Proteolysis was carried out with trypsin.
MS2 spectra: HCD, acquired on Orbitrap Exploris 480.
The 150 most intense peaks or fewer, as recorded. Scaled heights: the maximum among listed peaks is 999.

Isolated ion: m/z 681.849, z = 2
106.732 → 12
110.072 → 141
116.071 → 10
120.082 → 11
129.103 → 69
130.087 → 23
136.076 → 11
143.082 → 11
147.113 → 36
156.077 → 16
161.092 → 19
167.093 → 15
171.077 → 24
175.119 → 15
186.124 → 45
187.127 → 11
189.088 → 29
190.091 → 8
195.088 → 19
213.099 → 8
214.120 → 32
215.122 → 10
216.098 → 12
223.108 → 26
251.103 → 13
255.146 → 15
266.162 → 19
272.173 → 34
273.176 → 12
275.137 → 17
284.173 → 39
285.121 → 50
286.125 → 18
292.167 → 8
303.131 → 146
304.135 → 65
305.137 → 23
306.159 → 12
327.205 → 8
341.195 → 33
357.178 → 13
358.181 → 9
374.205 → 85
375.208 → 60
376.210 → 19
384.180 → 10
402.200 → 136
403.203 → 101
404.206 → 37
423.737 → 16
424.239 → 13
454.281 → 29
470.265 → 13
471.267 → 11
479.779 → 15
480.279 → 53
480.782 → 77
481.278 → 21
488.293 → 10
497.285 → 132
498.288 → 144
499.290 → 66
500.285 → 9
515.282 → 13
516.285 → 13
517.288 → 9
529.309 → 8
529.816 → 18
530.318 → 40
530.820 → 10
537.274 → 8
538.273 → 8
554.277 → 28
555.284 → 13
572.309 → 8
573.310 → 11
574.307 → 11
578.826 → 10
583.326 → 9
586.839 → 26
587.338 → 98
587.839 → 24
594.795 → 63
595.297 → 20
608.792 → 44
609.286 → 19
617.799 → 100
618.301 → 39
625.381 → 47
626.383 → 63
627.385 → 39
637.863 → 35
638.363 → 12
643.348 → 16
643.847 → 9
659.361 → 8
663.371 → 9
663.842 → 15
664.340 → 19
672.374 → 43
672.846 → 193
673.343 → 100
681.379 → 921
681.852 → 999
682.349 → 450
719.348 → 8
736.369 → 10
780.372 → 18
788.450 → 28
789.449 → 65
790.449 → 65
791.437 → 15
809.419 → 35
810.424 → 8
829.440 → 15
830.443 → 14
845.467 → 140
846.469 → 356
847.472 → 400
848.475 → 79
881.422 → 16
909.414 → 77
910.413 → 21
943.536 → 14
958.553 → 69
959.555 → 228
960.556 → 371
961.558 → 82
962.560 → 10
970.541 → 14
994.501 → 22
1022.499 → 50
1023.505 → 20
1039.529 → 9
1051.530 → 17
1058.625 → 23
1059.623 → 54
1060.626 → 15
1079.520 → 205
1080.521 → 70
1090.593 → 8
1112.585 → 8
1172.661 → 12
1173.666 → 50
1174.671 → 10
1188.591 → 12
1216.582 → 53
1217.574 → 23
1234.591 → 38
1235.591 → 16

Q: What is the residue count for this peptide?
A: Length: 11 residues.

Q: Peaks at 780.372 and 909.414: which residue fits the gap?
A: The gap comes to 129.042. The residue that fits is glutamate (E), residue mass 129.043.

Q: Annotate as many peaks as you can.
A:
y1 147.113
y2 284.173
y3 341.195
y4 454.281
y5 583.326
y5 2+ 292.167
y7 809.419
y9 1112.585
b2 251.103
b4 554.277
b6 780.372
b7 909.414
b8 1022.499
b9 1079.520
b10 1216.582
b10 2+ 608.792
y1-H2O 129.103
y1-NH3 130.087
y2-H2O 266.162
a2 223.108
a7 881.422
a8 994.501
a9 1051.530
a10 1188.591
p-H2O 2+ 672.846
imm. H 110.072
imm. F 120.082
imm. Y 136.076
b4 iso1 555.284
p-H2O 2+ iso1 673.343
y7 iso1 810.424
b7 iso1 910.413
b8 iso1 1023.505
b9 iso1 1080.521

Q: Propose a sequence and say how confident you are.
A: SYFRPEEIGHK
Match confidence: 0.99
Alternatives: none in contention
Probable second peptide in the scan: STNVLGYKPQPR [z=2] - y1 175.119, b2 189.088, y2 272.173, b3 303.131, b4 402.200, y4 497.285, b5 515.282, b6 572.309, y5 625.381, y6 788.450, y7 845.467, y8 958.553